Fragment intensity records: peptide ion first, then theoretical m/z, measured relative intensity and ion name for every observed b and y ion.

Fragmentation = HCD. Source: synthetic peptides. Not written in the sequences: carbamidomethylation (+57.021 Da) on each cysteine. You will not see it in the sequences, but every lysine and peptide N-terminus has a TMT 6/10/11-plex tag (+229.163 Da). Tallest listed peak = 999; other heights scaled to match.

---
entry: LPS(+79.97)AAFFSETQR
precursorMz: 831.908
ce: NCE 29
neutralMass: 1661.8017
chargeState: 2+
mz_values: [175.1190,303.1775,343.2543,404.2252,440.3070,620.2998,660.7847,749.3796,767.3682,896.4481,914.4366,985.4738,1056.5109,1320.5620]
intensity_values: [90,20,999,100,20,30,20,20,50,20,50,50,100,40]
ion: ["y(1)","y(2)","b(1)","y(3)","b(2)","y(5)","y(11)^2","b(5)","y(6)","b(6)","y(7)","y(8)","y(9)","y(11)"]

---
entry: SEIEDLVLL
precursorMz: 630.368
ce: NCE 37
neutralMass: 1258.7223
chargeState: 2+
mz_values: [132.1019,245.1860,317.2022,446.2448,559.3289,688.3715,803.3984,916.4825,1015.5509]
intensity_values: [20,170,10,80,120,70,999,559,170]
ion: ["y(1)","y(2)","b(1)","b(2)","b(3)","b(4)","b(5)","b(6)","b(7)"]

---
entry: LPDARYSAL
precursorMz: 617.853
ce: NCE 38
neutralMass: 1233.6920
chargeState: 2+
mz_values: [132.1019,203.1390,290.1711,343.2543,391.7397,398.2034,440.3070,453.2344,473.2714,516.7874,552.3060,555.3340,626.3711,680.3726,795.3995,892.4523]
intensity_values: [60,60,20,689,130,10,20,10,20,30,50,769,70,999,20,360]
ion: ["y(1)","y(2)","y(3)","b(1)","b(5)^2","y(7)^2","b(2)","y(4)","b(6)^2","b(7)^2","b(8)^2","b(3)","b(4)","y(6)","y(7)","y(8)"]

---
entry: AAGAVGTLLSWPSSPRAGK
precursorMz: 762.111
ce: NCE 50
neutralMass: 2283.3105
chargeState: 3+
mz_values: [301.2073,372.2444,376.2757,429.2659,433.2972,500.3030,504.3343,514.8062,599.3714,656.3929,757.4406,844.5202,870.5247,931.5522,983.6087,1028.6050,1214.6843,1301.7163]
intensity_values: [539,330,120,629,220,999,270,20,390,450,420,40,100,20,30,170,30,50]
ion: ["b(1)","b(2)","y(1)","b(3)","y(2)","b(4)","y(3)","y(8)^2","b(5)","b(6)","b(7)","y(6)","b(8)","y(7)","b(9)","y(8)","y(9)","y(10)"]

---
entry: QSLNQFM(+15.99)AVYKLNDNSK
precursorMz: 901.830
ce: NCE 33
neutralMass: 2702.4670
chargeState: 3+
mz_values: [358.2288,376.2757,445.2608,463.3078,558.3448,577.3507,638.8849,672.3878,692.3776,720.4166,800.4464,805.4693,806.4205,892.9921,919.5046,947.5148,949.5341,1064.0691]
intensity_values: [500,250,250,125,250,999,250,250,125,375,375,250,375,375,749,125,125,250]
ion: ["b(1)","y(1)","b(2)","y(2)","b(3)","y(3)","y(7)^2","b(4)","y(4)","y(8)^2","b(5)","y(10)^2","y(5)","b(11)^2","y(6)","b(6)","b(12)^2","b(14)^2"]

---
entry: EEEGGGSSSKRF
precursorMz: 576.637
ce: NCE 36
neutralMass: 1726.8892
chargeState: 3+
mz_values: [166.0863,322.1874,340.2263,359.2128,383.7423,427.2583,470.7743,488.2554,499.2850,556.3065,617.2980,620.8278,674.3195,685.3491,703.8618,731.3409,766.4773,788.3624,853.5093,875.3944,962.4265,997.5628,1049.4585,1054.5842,1111.6057,1240.6483]
intensity_values: [110,70,50,350,60,80,50,470,50,999,589,559,250,929,549,270,30,719,30,260,80,30,50,30,110,60]
ion: ["y(1)","y(2)","y(3)^2","b(1)","y(4)^2","y(5)^2","y(6)^2","b(2)","y(7)^2","y(9)^2","b(3)","y(10)^2","b(4)","y(11)^2","b(10)^2","b(5)","y(4)","b(6)","y(5)","b(7)","b(8)","y(7)","b(9)","y(8)","y(9)","y(10)"]